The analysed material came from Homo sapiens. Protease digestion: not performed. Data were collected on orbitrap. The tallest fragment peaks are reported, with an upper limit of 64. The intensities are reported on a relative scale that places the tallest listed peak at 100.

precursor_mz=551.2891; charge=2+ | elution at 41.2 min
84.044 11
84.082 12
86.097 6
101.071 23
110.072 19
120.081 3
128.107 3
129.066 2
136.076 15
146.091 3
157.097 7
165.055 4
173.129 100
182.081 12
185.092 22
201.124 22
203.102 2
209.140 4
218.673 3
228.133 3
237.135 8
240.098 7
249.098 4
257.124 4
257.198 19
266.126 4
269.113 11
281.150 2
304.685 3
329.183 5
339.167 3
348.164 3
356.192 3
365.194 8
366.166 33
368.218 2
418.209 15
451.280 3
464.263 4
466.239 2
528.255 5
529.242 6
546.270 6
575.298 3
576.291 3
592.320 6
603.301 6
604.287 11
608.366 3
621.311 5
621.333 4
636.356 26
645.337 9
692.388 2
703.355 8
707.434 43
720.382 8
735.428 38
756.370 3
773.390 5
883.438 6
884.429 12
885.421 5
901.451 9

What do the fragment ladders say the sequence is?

The precursor at m/z 551.2891, charge 2+, has a neutral mass of 1100.564 Da.

y-ion series, C-terminus onward, starting at 19.018 (water plus a proton):
y1 182.081: +163.063 = Y
y2 281.150: +99.069 = V
y3 418.209: +137.059 = H
y4 546.270: +128.061 = Q
y5 645.337: +99.067 = V
y6 773.390: +128.053 = Q
y7 901.451: +128.061 = Q
The whole peptide (MH+) lies 200.12 above the last y ion, matching a gap that could be L/I + S, or T + V

b series read N-terminus first; origin at a proton (1.007):
b2 201.124: +200.117 = a gap that could be L/I + S, or T + V
b3 329.183: +128.059 = Q

What the steps support is (200.117 Da)QQVQHVY; they leave the rest open.

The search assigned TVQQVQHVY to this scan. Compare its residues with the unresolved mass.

TV weighs 200.116, for the gap of 200.117.
The whole peptide comes to 1100.561 Da, against 1100.564 measured.

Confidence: 0.99
Annotated peaks:
Q-NH3 immonium	84.044
Q immonium	101.071
H immonium	110.072
Y immonium	136.076
a2	173.129
y1	182.081
b2	201.124
y2	281.150
b3	329.183
int(VQQ)	356.192
int(VQH)	365.194
y3	418.209
int(VQHV)	464.263
y4-H2O	528.255
y4-NH3	529.242
y4	546.270
y5	645.337
y6-NH3	756.370
y6	773.390
y7-NH3	884.429
y7	901.451